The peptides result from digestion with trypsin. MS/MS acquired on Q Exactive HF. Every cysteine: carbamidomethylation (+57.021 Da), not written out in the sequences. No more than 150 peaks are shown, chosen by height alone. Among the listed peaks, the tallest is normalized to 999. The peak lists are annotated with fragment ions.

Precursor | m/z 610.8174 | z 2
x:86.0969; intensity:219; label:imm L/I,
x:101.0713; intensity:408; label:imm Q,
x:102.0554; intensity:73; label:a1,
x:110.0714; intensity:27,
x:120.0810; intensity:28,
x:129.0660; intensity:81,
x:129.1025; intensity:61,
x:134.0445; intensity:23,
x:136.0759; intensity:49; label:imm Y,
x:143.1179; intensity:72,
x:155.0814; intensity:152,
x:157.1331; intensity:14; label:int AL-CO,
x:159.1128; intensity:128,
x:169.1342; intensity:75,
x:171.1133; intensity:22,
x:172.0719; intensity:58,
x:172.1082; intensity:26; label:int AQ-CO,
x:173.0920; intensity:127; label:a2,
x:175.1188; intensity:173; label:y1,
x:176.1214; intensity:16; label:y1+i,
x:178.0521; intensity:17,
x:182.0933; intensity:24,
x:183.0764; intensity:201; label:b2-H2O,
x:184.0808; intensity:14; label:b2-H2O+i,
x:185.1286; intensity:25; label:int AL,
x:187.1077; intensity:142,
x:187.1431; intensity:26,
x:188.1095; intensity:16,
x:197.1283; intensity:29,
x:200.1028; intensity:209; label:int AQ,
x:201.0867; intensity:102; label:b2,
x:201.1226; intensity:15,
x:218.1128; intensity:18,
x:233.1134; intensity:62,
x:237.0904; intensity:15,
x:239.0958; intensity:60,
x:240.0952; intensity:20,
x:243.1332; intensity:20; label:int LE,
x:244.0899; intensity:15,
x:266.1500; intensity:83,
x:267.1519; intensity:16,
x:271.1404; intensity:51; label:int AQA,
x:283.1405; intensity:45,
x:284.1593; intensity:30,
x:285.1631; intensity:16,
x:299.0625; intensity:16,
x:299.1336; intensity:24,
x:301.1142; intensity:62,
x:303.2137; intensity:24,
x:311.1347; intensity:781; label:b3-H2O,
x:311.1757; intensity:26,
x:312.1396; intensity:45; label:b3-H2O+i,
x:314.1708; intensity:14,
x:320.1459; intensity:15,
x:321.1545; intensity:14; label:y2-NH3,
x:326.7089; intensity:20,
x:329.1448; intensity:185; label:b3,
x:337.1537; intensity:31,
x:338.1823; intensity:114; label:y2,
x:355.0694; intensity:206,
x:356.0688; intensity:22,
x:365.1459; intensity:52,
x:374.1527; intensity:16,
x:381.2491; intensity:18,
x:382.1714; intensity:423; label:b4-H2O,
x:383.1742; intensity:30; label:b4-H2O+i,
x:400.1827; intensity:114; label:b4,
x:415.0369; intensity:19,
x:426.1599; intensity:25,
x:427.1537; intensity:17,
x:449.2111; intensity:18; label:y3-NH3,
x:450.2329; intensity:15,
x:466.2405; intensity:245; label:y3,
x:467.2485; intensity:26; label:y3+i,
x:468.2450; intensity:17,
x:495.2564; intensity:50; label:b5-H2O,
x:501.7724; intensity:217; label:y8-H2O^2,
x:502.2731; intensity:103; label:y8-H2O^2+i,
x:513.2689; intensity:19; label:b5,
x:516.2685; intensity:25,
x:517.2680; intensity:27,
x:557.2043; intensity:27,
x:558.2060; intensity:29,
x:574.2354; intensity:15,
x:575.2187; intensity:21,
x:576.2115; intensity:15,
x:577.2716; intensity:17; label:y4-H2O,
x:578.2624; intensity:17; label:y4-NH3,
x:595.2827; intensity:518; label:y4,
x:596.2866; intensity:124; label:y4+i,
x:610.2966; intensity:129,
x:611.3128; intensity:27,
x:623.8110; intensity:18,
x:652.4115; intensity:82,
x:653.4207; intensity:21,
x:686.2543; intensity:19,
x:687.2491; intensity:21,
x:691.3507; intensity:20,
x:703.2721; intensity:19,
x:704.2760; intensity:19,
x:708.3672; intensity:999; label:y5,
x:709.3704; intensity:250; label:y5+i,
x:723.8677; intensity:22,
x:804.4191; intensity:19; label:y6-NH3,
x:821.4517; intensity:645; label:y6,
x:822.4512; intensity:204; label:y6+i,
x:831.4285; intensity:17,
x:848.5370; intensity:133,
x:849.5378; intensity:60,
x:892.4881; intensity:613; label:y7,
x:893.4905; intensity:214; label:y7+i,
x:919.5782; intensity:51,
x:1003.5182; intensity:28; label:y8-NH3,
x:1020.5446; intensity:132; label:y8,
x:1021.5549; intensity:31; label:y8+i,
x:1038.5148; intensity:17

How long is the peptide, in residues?
Residues: 10.

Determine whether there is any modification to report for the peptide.
Negative.

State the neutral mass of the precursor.
(m/z − 1.00728) × 2 = 1219.620 Da.

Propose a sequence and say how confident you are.
EAQALLEQYR, 99%
Probably co-isolated: NGEAPVPIVAPR/2 at m/z 610.34, with b2 172.0719, b3 301.1142, y6 652.4115, y8 848.5370, y9 919.5782